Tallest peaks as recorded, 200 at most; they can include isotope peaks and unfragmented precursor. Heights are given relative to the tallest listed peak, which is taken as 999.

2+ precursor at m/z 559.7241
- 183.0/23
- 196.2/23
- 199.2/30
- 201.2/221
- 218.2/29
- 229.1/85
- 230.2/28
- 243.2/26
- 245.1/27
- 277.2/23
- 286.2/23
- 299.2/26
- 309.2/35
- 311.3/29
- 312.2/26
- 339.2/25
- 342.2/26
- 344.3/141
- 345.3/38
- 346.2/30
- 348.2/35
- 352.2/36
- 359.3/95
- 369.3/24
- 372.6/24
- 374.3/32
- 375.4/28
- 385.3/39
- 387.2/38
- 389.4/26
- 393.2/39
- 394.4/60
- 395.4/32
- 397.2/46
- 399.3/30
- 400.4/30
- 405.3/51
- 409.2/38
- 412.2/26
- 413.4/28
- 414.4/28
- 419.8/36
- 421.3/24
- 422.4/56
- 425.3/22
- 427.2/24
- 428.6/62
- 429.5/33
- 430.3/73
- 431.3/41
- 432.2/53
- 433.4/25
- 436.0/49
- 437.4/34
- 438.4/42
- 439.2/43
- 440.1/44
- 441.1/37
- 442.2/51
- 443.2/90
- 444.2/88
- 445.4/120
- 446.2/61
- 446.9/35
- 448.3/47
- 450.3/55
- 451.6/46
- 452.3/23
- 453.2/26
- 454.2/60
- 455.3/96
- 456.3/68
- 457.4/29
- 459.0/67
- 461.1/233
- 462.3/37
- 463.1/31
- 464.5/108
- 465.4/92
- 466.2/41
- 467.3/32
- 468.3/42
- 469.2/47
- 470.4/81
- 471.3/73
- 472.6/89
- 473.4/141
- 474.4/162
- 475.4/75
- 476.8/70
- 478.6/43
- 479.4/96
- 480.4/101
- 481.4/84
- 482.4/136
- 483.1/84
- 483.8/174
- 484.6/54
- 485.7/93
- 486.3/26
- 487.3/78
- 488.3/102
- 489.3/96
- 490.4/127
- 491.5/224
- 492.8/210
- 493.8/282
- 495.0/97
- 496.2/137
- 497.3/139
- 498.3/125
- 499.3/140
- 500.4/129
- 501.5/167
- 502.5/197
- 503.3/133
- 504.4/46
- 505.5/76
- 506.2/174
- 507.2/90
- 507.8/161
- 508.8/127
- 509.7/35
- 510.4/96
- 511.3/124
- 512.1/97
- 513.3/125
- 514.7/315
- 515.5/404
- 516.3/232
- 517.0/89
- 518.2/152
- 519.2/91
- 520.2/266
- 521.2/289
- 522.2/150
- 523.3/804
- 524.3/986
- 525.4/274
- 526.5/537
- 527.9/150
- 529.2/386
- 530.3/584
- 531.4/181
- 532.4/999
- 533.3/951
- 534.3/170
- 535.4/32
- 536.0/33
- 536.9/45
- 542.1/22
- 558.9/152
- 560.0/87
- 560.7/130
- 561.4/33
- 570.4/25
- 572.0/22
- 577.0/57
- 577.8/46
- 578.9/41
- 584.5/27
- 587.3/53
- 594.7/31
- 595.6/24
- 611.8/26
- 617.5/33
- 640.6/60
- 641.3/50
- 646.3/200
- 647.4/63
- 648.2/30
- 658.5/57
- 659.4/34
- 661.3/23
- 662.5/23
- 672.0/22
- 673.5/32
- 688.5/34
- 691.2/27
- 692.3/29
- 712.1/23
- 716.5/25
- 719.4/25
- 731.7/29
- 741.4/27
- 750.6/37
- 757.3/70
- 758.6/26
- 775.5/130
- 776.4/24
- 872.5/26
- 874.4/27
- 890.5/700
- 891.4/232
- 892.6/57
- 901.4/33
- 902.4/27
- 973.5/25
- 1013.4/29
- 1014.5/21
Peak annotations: 218.2 is y2 +AK, 461.1 is y3 +Y[Phospho], 532.4 is y4 +A, 646.3 is y5 +N, 775.5 is y6 +E, 890.5 is y7 +D, 229.1 is b2 +DI, 344.3 is b3 +D, 473.4 is b4 +E, 587.3 is b5 +N, 901.4 is b7 +AY[Phospho], 443.2 is y3-H2O, 455.3 is b4-H2O, 201.2 is a2 or y2-NH3, 462.3 is y3 M+1, 647.4 is y5 M+1, 776.4 is y6 M+1, 891.4 is y7 M+1
Peptide call: DIDENAY[Phospho]AK
Assignment confidence: firm
Monoisotopic mass: 1117.4329 Da
Precursor error: +0.7 ppm
Matched intensity: 17%
Bond coverage: 6 of 8
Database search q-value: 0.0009
Protein match: 26S proteasome non-ATPase regulatory subunit 2 (PSMD2, Q13200)
Location: 220-228
Neutral mass: 1117.434 Da
Residues whose order the peaks leave open: D1-I2, A8-K9

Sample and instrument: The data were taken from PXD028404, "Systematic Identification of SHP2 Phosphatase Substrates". Organism(s): Homo sapiens. The sample: strain: HEK293 SHP2 knockout; material: cells; genotype: SHP2 C459S/D425A substrate-trapping mutant; treatment: EGF; extract: global, PT66 phosphotyrosine antibody and PolyMAC enrichment. Proteins were digested with trypsin. MS/MS on LTQ Orbitrap Velos, fragmentation by CID. Fragment tolerance: 0.5 m/z.